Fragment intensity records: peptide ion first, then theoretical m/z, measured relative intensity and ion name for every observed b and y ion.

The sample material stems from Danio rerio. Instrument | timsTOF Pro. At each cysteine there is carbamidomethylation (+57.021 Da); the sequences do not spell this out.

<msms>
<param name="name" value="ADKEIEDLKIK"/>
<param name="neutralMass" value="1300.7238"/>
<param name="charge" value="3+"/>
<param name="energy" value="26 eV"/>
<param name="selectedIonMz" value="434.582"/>
<mz>616.403 501.376 557.293 388.292 801.362 615.851 987.572 686.336 444.209 745.445 858.529</mz>
<RelativeIntensity>100 93 76 74 72 70 70 61 50 28 22</RelativeIntensity>
<assignment>"y(5)+" "y(4)+" "b(5)+" "y(3)+" "b(7)+" "y(10)++" "y(8)+" "b(6)+" "b(4)+" "y(6)+" "y(7)+"</assignment>
</msms>

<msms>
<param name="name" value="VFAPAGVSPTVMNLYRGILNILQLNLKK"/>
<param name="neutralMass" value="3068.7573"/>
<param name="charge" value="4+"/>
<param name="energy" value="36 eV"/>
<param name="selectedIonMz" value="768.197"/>
<mz>247.144 428.784 543.293 502.335 485.326 318.181 615.419 1022.609 743.477 388.292</mz>
<RelativeIntensity>100 75 59 51 42 40 37 33 32 14</RelativeIntensity>
<assignment>"b(2)+" "y(7)++" "b(6)+" "y(4)+" "y(8)++" "b(3)+" "y(5)+" "y(17)++" "y(6)+" "y(3)+"</assignment>
</msms>

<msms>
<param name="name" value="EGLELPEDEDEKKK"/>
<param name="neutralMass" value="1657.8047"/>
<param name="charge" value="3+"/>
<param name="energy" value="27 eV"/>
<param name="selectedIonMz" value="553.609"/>
<mz>559.272 615.814 388.711 891.442 446.225 680.336 403.303 1020.484 532.345 765.388 300.155 510.746 429.198 647.372 275.208 736.878 776.415 768.377 639.335 1117.537</mz>
<RelativeIntensity>100 42 21 16 13 12 12 12 12 10 9 9 8 8 7 6 4 2 2 2</RelativeIntensity>
<assignment>"y(9)++" "y(10)++" "y(6)++" "y(7)+" "y(7)++" "y(11)++" "y(3)+" "y(8)+" "y(4)+" "y(13)++" "b(3)+" "y(8)++" "b(4)+" "y(5)+" "y(2)+" "y(12)++" "y(6)+" "b(7)+" "b(6)+" "y(9)+"</assignment>
</msms>

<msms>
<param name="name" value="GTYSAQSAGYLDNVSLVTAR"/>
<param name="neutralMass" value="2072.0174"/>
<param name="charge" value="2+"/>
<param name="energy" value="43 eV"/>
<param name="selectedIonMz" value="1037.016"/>
<mz>608.267 695.299 559.356 646.388 347.204 766.337 409.172 859.500 1214.532 446.272 1378.733</mz>
<RelativeIntensity>100 87 63 56 49 21 19 19 19 14 14</RelativeIntensity>
<assignment>"b(6)+" "b(7)+" "y(5)+" "y(6)+" "y(3)+" "b(8)+" "b(4)+" "y(8)+" "b(12)+" "y(4)+" "y(13)+"</assignment>
</msms>

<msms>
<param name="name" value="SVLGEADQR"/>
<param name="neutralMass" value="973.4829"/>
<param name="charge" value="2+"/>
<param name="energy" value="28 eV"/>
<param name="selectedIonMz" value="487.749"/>
<mz>675.306 303.178 418.204 788.390 489.242 618.284 357.213 486.256 300.192</mz>
<RelativeIntensity>100 53 35 30 27 15 6 6 3</RelativeIntensity>
<assignment>"y(6)+" "y(2)+" "y(3)+" "y(7)+" "y(4)+" "y(5)+" "b(4)+" "b(5)+" "b(3)+"</assignment>
</msms>

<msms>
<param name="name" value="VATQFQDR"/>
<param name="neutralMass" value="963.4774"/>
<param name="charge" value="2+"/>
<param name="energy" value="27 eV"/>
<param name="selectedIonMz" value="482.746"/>
<mz>565.273 794.379 865.416 418.204 693.331 290.146 175.119 400.219 272.160 790.373</mz>
<RelativeIntensity>100 77 60 57 40 25 22 17 13 10</RelativeIntensity>
<assignment>"y(4)+" "y(6)+" "y(7)+" "y(3)+" "y(5)+" "y(2)+" "y(1)+" "b(4)+" "b(3)+" "b(7)+"</assignment>
</msms>

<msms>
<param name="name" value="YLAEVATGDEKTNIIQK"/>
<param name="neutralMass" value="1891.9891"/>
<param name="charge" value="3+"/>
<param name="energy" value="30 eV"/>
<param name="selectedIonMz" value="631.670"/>
<mz>348.192 659.354 639.814 808.928 809.920 477.234 573.312 716.430 865.470 773.410 753.378 501.340 576.303 277.155 388.255 844.525 708.888 275.171 487.287 1145.616 623.836 920.436 1317.701 358.719 615.382 973.568</mz>
<RelativeIntensity>100 91 84 84 83 77 69 68 57 56 55 54 54 52 48 47 45 43 43 41 31 22 21 10 10 10</RelativeIntensity>
<assignment>"b(3)+" "y(12)++" "b(12)++" "y(15)++" "b(15)++" "b(4)+" "y(10)++" "y(6)+" "y(16)++" "y(14)++" "b(14)++" "y(4)+" "b(5)+" "b(2)+" "y(3)+" "y(7)+" "y(13)++" "y(2)+" "y(8)++" "y(10)+" "y(11)++" "b(9)+" "y(12)+" "y(6)++" "y(5)+" "y(8)+"</assignment>
</msms>